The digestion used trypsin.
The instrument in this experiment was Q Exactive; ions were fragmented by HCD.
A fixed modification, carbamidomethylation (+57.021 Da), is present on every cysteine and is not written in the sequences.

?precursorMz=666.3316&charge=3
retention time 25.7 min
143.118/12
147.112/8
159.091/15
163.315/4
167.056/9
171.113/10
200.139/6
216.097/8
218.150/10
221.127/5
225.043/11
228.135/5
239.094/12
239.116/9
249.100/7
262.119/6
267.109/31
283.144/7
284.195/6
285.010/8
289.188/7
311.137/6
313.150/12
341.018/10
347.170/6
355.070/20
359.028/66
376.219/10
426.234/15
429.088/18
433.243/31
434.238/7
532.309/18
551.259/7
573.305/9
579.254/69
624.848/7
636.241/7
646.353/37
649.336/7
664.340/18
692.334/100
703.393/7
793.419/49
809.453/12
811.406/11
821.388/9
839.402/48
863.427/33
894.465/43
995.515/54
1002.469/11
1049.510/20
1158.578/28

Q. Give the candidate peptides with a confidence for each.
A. HEPTNLFYTTFNVGSAAK [very strong, 99%]

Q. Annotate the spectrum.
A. y1 (147.112), y2-H2O (200.139), int(TN) (216.097), y2 (218.150), int(NL) (228.135), a2 (239.116), b2-H2O (249.100), int(FN) (262.119), b2 (267.109), int(FY-CO) (283.144), y3 (289.188), int(FY) (311.137), int(PTN) (313.150), y4 (376.219), int(PTNL) (426.234), y5 (433.243), y6 (532.309), a5 (551.259), int(PTNLF) (573.305), b5 (579.254), y7 (646.353), a6 (664.340), b6 (692.334), y8 (793.419), a7 (811.406), b7-H2O (821.388), b7 (839.402), y9 (894.465), y10 (995.515), b8 (1002.469), y11 (1158.578)

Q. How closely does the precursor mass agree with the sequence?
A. The mass error is +2.0 ppm, as the calculated m/z is 666.3303.

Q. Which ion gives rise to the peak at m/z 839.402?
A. At m/z 839.402: b7, corresponding to the first 7 residues (HEPTNLF), charge 1+.